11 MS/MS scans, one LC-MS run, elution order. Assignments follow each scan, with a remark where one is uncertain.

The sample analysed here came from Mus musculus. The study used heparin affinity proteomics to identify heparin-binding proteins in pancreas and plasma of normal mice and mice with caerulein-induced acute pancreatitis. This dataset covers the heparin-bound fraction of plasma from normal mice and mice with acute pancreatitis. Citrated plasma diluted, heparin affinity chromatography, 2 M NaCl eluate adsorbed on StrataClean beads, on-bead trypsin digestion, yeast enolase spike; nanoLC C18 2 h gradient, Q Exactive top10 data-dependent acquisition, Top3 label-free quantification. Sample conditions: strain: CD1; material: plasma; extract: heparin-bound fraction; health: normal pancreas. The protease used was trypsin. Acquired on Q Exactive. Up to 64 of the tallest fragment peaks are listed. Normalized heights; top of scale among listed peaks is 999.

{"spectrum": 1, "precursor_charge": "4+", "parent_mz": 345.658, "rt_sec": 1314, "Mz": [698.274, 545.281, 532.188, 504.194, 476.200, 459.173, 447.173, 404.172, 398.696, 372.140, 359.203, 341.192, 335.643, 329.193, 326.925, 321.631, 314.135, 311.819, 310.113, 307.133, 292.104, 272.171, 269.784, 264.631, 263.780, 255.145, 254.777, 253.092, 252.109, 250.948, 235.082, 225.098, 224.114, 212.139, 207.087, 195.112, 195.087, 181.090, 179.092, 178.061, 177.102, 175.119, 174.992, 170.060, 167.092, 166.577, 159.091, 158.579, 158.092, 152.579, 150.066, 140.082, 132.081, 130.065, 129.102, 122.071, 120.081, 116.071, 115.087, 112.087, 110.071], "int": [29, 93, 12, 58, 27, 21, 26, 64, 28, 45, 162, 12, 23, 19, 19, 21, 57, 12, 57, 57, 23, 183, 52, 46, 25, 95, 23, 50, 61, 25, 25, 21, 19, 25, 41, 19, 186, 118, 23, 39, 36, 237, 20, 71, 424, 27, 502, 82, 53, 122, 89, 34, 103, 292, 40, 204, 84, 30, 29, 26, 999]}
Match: unassigned
Measured neutral mass: 1378.603 Da

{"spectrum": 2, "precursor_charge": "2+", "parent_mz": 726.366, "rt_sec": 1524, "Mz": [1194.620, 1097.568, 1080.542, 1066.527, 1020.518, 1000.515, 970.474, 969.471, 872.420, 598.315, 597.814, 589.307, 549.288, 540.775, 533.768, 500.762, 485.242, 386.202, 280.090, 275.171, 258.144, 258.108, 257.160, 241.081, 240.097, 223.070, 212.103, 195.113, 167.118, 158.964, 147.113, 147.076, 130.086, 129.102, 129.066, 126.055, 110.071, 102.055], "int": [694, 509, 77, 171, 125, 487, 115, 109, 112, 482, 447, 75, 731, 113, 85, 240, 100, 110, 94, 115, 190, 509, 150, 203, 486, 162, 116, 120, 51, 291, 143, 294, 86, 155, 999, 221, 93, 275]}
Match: EQPPPQVHIEQK with a sodium ion in place of a proton (+21.982 Da); the site is not settled [40%]
Measured neutral mass: 1450.717 Da
Annotated peaks:
102.055: a1
110.071: immonium H
129.102: y1-H2O
130.086: y1-NH3
147.113: y1
167.118: internal PP-CO
195.113: internal PP
240.097: b2-H2O
241.081: b2-NH3
257.160: y2-H2O
258.108: b2
258.144: y2-NH3
275.171: y2
280.090: internal E(+21.98)Q
500.762: y8++
540.775: y9-NH3++
549.288: y9++
597.814: y10++
598.315: y10++ isotope
1000.515: y8
1080.542: y9-NH3
1097.568: y9
1194.620: y10

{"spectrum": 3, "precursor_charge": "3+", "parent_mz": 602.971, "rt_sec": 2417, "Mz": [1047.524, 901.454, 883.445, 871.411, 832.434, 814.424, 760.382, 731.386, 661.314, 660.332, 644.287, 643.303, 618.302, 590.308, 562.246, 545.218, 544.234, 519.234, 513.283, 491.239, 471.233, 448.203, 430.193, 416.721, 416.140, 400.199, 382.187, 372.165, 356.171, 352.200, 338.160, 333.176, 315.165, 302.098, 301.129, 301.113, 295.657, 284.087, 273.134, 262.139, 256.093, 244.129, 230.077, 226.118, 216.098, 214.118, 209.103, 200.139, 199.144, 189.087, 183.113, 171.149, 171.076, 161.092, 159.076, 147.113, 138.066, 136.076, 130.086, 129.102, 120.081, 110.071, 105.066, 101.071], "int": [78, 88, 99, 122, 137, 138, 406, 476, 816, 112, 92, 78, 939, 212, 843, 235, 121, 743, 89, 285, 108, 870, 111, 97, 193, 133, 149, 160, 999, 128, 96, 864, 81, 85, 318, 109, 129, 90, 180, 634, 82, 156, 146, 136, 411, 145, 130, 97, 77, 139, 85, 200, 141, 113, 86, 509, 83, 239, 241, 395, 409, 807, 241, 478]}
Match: FAHYVITSQVVNN(+0.98)ADK [95%]
Explained intensity: 91%
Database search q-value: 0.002
Measured neutral mass: 1805.891 Da
Order not fixed by the main ion series: F1-H3, S8-Q9
Annotated peaks:
101.071: immonium Q
110.071: immonium H
120.081: immonium F
129.102: y1-H2O
130.086: y1-NH3
136.076: immonium Y
147.113: y1
161.092: internal TS-CO
171.076: internal TS-H2O
171.149: internal VV-CO
189.087: internal TS
199.144: internal VV
209.103: internal AH
214.118: internal VN
216.098: internal SQ
230.077: internal NN(+0.98)
244.129: y2-H2O
262.139: y2
273.134: internal HY-CO
301.113: internal NN(+0.98)A
301.129: internal HY
302.098: internal N(+0.98)AD
315.165: y3-H2O
333.176: y3
338.160: b3-H2O
356.171: b3
372.165: internal AHY
400.199: internal HYV
416.140: internal NN(+0.98)AD
416.721: b7++
430.193: y4-H2O
448.203: y4
471.233: internal AHYV
491.239: a4
513.283: internal HYVI
519.234: b4
544.234: y5-H2O
545.218: y5-NH3
562.246: y5
590.308: a5
618.302: b5
643.303: y6-H2O
644.287: y6-NH3
661.314: y6
731.386: b6
760.382: y7
814.424: b7-H2O
832.434: b7
871.411: y8-NH3
901.454: b8-H2O
1047.524: b9

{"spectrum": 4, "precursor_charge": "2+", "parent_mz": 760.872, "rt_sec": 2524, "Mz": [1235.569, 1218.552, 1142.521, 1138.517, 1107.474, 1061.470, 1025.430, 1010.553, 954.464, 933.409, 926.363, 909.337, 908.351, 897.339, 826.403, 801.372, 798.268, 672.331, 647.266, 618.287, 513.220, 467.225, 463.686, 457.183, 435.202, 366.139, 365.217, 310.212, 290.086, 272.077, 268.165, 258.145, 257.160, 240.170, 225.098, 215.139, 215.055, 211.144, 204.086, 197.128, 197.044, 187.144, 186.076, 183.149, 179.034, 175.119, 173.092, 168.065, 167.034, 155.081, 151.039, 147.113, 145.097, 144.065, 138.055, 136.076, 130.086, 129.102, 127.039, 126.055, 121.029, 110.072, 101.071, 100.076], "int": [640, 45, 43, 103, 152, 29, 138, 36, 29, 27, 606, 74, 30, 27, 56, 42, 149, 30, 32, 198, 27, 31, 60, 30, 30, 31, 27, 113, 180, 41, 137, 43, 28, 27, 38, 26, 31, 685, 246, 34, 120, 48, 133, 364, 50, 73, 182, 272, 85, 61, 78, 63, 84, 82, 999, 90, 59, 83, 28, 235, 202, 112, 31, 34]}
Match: ATIPLVPNEEC(+57.02)QK + a sodium ion in place of a proton (+21.982 Da) (site open) [90%]
Measured neutral mass: 1519.729 Da
Annotated peaks:
101.071: immonium Q
129.102: y1-H2O
130.086: y1-NH3
145.097: a2
147.113: y1
155.081: b2-H2O
173.092: b2
257.160: y2-H2O
258.145: y2-NH3
268.165: b3-H2O
310.212: internal PLV
365.217: b4-H2O
435.202: y3
463.686: y7++
513.220: y8++
618.287: y10++
908.351: y7-H2O
909.337: y7-NH3
926.363: y7
1025.430: y8
1138.517: y9
1218.552: y10-NH3
1235.569: y10

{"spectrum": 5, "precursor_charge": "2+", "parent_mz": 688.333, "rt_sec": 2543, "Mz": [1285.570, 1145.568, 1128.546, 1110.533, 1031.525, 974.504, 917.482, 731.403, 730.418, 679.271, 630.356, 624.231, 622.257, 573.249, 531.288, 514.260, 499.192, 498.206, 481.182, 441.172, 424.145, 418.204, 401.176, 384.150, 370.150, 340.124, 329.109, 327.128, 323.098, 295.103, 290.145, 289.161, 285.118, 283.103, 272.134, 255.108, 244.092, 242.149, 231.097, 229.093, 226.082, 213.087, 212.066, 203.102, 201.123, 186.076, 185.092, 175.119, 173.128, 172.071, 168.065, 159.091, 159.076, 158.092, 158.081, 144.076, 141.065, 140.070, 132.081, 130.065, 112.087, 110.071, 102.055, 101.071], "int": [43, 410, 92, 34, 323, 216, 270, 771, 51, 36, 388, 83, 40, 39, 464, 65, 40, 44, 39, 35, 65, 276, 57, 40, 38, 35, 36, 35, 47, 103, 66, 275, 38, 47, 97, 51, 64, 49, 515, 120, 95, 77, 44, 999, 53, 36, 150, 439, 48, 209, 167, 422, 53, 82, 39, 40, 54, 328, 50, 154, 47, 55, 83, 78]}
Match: TENGGWTVIQN(+0.98)R [60%]; alternatively TENGGWTVIQ(+0.98)NR [40%]
The doubt is over which residue is modified.
Measured neutral mass: 1374.651 Da
Annotated peaks, assuming the first:
101.071: immonium Q
102.055: immonium E
112.087: immonium R-NH3
144.076: internal NG-CO
158.092: y1-NH3
159.091: immonium W
172.071: internal NG
173.128: internal TV-CO
175.119: y1
201.123: internal TV
203.102: a2
213.087: b2-H2O
226.082: internal EN-H2O
229.093: internal NGG
231.097: b2
242.149: internal IQ
244.092: internal EN
272.134: y2-H2O
290.145: y2
327.128: b3-H2O
384.150: b4-H2O
401.176: y3-NH3
418.204: y3
441.172: b5-H2O
514.260: y4-NH3
531.288: y4
630.356: y5
731.403: y6
917.482: y7
974.504: y8
1031.525: y9
1128.546: y10-NH3
1145.568: y10

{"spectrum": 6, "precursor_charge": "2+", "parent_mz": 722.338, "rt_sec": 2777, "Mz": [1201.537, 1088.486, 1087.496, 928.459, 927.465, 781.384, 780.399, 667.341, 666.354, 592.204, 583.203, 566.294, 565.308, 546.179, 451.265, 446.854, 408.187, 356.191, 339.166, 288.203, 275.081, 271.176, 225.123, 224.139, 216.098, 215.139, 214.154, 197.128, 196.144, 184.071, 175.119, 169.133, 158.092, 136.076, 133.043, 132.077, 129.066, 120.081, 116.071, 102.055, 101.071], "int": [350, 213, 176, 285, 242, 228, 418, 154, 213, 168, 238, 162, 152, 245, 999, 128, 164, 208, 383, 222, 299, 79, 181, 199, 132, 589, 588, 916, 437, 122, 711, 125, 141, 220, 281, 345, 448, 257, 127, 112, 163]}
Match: QINC(+57.02)FNTN(+0.98)YLR [45%]; alternatively QINC(+57.02)FNTNYLR with an M+1 precursor [20%]; alternatively Q(+0.98)INC(+57.02)FNTNYLR [15%]; alternatively QINC(+57.02)FN(+0.98)TNYLR [10%]
Measured neutral mass: 1442.661 Da
Annotated peaks, assuming the first:
101.071: a1
120.081: immonium F
133.043: immonium C(cam)
136.076: immonium Y
158.092: y1-NH3
175.119: y1
214.154: a2
216.098: internal NT
224.139: b2-H2O
225.123: b2-NH3
271.176: y2-NH3
275.081: internal NC(+57.02)
288.203: y2
339.166: b3-NH3
356.191: b3
451.265: y3
566.294: y4
667.341: y5
781.384: y6
928.459: y7
1088.486: y8

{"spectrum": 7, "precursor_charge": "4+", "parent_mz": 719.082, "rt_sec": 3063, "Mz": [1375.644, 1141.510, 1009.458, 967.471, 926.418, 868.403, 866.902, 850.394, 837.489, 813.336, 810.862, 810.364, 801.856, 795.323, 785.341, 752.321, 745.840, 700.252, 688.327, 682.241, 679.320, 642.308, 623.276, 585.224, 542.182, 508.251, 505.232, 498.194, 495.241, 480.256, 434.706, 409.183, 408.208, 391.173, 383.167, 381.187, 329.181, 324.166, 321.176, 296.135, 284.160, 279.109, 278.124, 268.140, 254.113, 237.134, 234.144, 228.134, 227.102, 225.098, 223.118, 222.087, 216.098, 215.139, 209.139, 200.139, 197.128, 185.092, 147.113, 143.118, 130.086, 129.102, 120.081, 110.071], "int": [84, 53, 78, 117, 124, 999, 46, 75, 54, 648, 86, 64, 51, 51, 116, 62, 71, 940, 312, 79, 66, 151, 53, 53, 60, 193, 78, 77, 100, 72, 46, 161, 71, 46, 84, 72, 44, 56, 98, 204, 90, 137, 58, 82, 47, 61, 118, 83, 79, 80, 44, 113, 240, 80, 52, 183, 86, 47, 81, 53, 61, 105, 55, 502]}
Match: (+57.02)-THSDSDILTNIEDPSSHVPEFSSSSK [55%]; alternatively TH(+57.02)SDSDILTNIEDPSSHVPEFSSSSK [20%]
The doubt is over which residue is modified.
Measured neutral mass: 2872.299 Da
Annotated peaks, assuming the first:
110.071: immonium H
120.081: immonium F
129.102: y1-H2O
130.086: y1-NH3
147.113: y1
185.092: internal PS
197.128: internal VP
200.139: internal NI-CO
209.139: internal HV-CO
215.139: internal LT
216.098: internal TN
225.098: internal HS
227.102: internal PE
228.134: internal NI
234.144: y2
237.134: internal HV
268.140: a2
278.124: b2-H2O
296.135: b2
321.176: y3
324.166: internal SHV
329.181: internal LTN
383.167: b3
408.208: y4
409.183: internal PSSH
434.706: y8++
495.241: y5
498.194: b4
505.232: b9-H2O++
508.251: internal PSSHV
585.224: b5
642.308: y6
679.320: y13-H2O++
682.241: b6-H2O
688.327: y13++
700.252: b6
745.840: y14++
785.341: a7
795.323: b7-H2O
801.856: y15-NH3++
810.364: y15++
810.862: y15++ isotope
813.336: b7
850.394: y8-H2O
866.902: y16++
868.403: y8
926.418: b8
967.471: y9
1009.458: b9-H2O
1141.510: b10
1375.644: y13

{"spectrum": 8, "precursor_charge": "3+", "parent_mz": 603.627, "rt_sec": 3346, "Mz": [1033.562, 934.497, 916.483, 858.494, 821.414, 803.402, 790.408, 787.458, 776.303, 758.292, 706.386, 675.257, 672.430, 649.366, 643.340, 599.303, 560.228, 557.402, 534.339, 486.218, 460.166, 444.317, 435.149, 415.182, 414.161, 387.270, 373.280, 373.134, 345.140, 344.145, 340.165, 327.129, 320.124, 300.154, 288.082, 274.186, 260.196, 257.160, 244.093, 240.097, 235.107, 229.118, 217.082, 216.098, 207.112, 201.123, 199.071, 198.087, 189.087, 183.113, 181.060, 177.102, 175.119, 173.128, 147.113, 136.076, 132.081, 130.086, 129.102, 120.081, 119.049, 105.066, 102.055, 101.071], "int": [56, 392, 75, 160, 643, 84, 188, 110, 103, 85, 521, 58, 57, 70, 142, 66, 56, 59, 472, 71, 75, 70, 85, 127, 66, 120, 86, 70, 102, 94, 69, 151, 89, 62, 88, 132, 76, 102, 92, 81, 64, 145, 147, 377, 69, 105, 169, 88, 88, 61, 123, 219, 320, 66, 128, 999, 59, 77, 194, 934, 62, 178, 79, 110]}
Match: SQSEQDTVLN(+0.98)GDFIVR [98%]
Explained intensity: 64%
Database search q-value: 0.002
Measured neutral mass: 1807.859 Da
Order not fixed by the main ion series: S1-Q2, S3-Q5
Annotated peaks:
101.071: immonium Q
102.055: immonium E
120.081: immonium F
173.128: internal TV-CO
175.119: y1
183.113: internal TV-H2O
189.087: internal SE-CO
198.087: b2-H2O
199.071: b2-NH3
201.123: internal TV
216.098: b2
217.082: internal SE
229.118: internal LN(+0.98)
244.093: internal QD
257.160: y2-NH3
274.186: y2
288.082: internal N(+0.98)GD
320.124: internal GDF
327.129: internal QSE-H2O
345.140: internal QSE
373.134: internal EQD
387.270: y3
414.161: b4-H2O
435.149: internal N(+0.98)GDF
460.166: internal SEQD
534.339: y4
560.228: b5
649.366: y5
675.257: b6
706.386: y6
758.292: b7-H2O
776.303: b7
803.402: y7-H2O
821.414: y7
916.483: y8-H2O
934.497: y8
1033.562: y9

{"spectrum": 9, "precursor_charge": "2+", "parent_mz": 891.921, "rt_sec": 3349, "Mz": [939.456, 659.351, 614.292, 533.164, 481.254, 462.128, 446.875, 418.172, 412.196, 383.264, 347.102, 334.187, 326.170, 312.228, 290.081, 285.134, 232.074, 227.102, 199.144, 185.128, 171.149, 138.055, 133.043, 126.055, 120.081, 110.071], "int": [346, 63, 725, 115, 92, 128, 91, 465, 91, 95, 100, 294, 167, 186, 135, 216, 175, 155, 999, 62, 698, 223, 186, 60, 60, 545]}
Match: VVIAC(+57.02)EGDPEVPVHFD [90%]
Explained intensity: 91%
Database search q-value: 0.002
Measured neutral mass: 1781.827 Da
Order not fixed by the main ion series: C5-D8, P9-V11, P12-V13, H14-D16
Annotated peaks:
110.071: immonium H
120.081: immonium F
133.043: immonium C(cam)
171.149: a2
185.128: internal IA
199.144: b2
227.102: internal PE
232.074: internal AC(+57.02)
285.134: internal HF
290.081: internal C(+57.02)E
312.228: b3
326.170: internal PEV
334.187: internal PVH
347.102: internal C(+57.02)EG
383.264: b4
418.172: y3
462.128: internal C(+57.02)EGD
481.254: internal PVHF
614.292: y5
659.351: internal PEVPVH
939.456: y8

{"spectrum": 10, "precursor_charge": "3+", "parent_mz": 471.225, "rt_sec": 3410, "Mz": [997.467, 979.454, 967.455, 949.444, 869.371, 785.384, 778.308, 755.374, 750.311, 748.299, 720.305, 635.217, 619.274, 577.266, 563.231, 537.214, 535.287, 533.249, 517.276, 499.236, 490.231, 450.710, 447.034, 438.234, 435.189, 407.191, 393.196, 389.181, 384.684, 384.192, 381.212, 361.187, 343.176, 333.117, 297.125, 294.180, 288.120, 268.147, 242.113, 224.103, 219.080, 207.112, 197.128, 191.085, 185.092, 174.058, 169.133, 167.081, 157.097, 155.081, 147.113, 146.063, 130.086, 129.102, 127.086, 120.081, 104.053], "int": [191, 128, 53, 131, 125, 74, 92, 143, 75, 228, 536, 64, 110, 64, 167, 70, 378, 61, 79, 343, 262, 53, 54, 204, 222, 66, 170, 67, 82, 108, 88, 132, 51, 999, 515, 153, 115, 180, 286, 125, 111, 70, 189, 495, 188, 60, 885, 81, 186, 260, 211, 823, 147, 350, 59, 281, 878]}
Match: not identified
Measured neutral mass: 1410.653 Da

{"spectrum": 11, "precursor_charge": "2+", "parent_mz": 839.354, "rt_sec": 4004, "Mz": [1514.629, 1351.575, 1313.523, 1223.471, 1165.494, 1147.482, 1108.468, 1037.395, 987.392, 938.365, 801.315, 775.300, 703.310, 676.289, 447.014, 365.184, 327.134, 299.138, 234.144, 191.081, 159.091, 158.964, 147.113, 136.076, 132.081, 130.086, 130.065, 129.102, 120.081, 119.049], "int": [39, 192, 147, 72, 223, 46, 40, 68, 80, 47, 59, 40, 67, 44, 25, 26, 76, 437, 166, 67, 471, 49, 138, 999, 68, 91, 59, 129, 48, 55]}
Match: YYWGGLYSWDMSK + a sodium ion in place of a proton (+21.982 Da) (site open) [90%]
Measured neutral mass: 1676.693 Da
Annotated peaks:
129.102: y1-H2O
130.086: y1-NH3
136.076: immonium Y
147.113: y1
159.091: immonium W
234.144: y2
299.138: a2
327.134: b2
365.184: y3
676.289: y11++
775.300: y6
938.365: y7
1108.468: y9
1147.482: y10-H2O
1165.494: y10
1313.523: b10
1351.575: y11
1514.629: y12